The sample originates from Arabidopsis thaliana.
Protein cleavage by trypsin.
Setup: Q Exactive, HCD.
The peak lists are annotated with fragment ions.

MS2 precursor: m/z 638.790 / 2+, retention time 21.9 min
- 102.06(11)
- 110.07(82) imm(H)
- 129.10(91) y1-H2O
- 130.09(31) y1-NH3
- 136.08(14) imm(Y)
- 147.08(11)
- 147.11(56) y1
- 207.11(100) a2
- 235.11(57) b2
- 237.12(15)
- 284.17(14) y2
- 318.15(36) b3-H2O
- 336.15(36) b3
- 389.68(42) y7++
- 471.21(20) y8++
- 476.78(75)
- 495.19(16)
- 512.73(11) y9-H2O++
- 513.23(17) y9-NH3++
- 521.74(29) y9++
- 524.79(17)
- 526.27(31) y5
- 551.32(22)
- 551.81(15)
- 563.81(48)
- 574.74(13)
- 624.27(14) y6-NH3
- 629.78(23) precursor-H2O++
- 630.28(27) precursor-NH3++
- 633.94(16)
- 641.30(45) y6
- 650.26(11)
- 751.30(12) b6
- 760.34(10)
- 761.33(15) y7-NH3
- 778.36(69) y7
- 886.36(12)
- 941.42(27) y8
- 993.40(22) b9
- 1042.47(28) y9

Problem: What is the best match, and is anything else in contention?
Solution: SFTYHDGANHK, very high, 99%

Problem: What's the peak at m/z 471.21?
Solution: The peak at m/z 471.21 is y8++: the last 8 residues (YHDGANHK), charge 2+.

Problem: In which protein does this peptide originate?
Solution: PWWP domain-containing protein 3 (PDP3, Q9FNE4), residues 660 to 670; number of other genes with the same peptide: 4.